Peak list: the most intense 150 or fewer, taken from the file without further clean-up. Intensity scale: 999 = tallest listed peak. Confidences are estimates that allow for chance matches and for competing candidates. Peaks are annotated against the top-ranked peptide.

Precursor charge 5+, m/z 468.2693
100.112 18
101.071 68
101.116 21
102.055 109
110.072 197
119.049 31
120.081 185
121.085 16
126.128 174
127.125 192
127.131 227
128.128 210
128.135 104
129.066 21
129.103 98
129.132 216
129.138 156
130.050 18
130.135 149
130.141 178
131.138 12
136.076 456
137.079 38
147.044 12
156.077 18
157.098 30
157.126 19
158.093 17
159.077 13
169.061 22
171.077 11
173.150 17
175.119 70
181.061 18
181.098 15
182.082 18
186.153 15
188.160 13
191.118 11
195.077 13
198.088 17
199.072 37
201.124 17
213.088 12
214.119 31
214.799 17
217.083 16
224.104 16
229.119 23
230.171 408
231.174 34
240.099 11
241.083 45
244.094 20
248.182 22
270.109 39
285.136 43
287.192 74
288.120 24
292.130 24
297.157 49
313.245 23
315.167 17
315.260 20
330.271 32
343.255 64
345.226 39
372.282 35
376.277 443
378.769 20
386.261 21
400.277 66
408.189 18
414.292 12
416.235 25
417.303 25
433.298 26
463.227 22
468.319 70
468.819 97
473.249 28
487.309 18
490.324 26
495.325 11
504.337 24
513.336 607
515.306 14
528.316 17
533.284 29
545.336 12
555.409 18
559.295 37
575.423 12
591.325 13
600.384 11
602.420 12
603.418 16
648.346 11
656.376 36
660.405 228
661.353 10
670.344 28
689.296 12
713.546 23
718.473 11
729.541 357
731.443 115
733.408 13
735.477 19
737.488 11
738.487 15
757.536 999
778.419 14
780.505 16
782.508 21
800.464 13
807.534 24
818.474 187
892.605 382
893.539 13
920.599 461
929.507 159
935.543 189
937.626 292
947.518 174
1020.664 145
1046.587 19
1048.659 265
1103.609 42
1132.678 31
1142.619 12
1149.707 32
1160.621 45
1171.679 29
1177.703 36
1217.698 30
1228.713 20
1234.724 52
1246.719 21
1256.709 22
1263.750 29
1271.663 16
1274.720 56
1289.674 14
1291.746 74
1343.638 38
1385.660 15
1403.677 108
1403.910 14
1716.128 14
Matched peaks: Imm-Q at 101.071, Imm-E at 102.055, Imm-H at 110.072, Imm-F at 120.081, Imm-F iso1 at 121.085, reporter at 126.128, reporter at 127.125, reporter at 127.131, reporter at 128.128, reporter at 128.135, int GV-CO at 129.103, reporter at 129.132, reporter at 129.138, reporter at 130.135, reporter at 130.141, reporter at 131.138, Imm-Y at 136.076, Imm-Y iso1 at 137.079, int GV at 157.098, int SA at 159.077, int ES-H2O at 199.072, int VE-CO at 201.124, int GGV at 214.119, int ES at 217.083, int VE at 229.119, tag ion at 230.171, tag ion iso1 at 231.174, int EGG at 244.094, int ESA-H2O at 270.109, int FH at 285.136, b1 at 287.192, int ESA at 288.120, int YQ at 292.130, a2 at 372.282, y1 at 376.277, b2 at 400.277, y11^3 at 473.249, y2-H2O at 495.325, y2 at 513.336, y3 at 660.405, a3 at 729.541, y4 at 731.443, b3 at 757.536, y5-H2O at 800.464, y5 at 818.474, a4 at 892.605, b4 at 920.599, y6-H2O at 929.507, y6 at 947.518, a5 at 1020.664, y7 at 1046.587, b5 at 1048.659, y8 at 1103.609, y9-H2O at 1142.619, a6 at 1149.707, y9 at 1160.621, b6 at 1177.703, b7-NH3 at 1217.698, b7 at 1234.724, a8 at 1263.750, y10-H2O at 1271.663, b8-NH3 at 1274.720, y10 at 1289.674, b8 at 1291.746
Peptide: (+229.16)-GLK(+229.16)YQEGGVESAFHK(+229.16)
How sure: 0.99
Elemental formula: C98[13C]12H172N23[15N]3O29 | Error: +0.2 ppm | Intensity explained: 78% | Backbone bonds with an ion: 14 of 14 | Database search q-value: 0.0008 | Protein match: Macrophage-capping protein (CAPG, P40121) | Residues: 113-127 | Taxon: Homo sapiens | Neutral mass: 2336.310 Da

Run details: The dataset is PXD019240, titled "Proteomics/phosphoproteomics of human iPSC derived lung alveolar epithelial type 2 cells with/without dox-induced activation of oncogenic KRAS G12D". The sample under study is from Homo sapiens. Sample conditions: strain: iPSC line with NKX2-1 GFP and SFTPC tdTomato reporters; material: iPSC-derived alveolar epithelial type 2 cells; genotype: doxycycline-inducible KRAS G12D in AAVS1; extract: whole proteome; tmt mix: doxycycline vs vehicle. Peptides were produced with trypsin as the protease. Data were collected on Q Exactive HF-X. Fragment peaks have been charge-reduced to 1+ wherever their charge could be determined.